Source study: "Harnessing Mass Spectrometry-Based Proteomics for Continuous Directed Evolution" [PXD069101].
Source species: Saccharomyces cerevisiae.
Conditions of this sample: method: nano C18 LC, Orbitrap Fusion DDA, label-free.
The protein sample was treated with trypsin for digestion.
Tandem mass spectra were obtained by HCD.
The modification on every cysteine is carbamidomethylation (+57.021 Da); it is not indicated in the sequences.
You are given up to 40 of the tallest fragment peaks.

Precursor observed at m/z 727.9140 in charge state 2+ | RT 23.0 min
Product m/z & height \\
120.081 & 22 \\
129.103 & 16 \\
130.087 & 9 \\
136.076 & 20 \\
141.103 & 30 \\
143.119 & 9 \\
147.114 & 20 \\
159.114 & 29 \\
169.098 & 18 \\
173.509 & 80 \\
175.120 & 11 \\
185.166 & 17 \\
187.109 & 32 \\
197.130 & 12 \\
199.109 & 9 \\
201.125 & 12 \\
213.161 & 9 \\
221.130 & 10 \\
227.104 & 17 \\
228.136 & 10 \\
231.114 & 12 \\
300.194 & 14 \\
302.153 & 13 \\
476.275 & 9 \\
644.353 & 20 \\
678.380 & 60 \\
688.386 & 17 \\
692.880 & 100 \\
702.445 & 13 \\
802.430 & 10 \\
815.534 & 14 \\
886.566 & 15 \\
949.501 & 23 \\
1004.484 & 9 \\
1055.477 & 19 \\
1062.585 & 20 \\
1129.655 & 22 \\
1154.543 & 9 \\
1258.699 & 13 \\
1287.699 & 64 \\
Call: VPENEAILLDTLK 99%
Mods: none
Elemental formula: C65H111N15O22
Calculated mass: 1453.8028 Da
Explained intensity: 23%
Bonds covered: 8 of 12
From protein: Saccharolysin (PRD1, P25375)
Position in protein: 271-283
Organism: Saccharomyces cerevisiae
Measured neutral mass: 1453.813 Da
Explained peaks: y1 (147.114), y4 (476.275), y6 (702.445), y7 (815.534), y8 (886.566), y10 (1129.655), y11 (1258.699), y12++ (678.380), b2 (197.130), y1-H2O (129.103), y1-NH3 (130.087)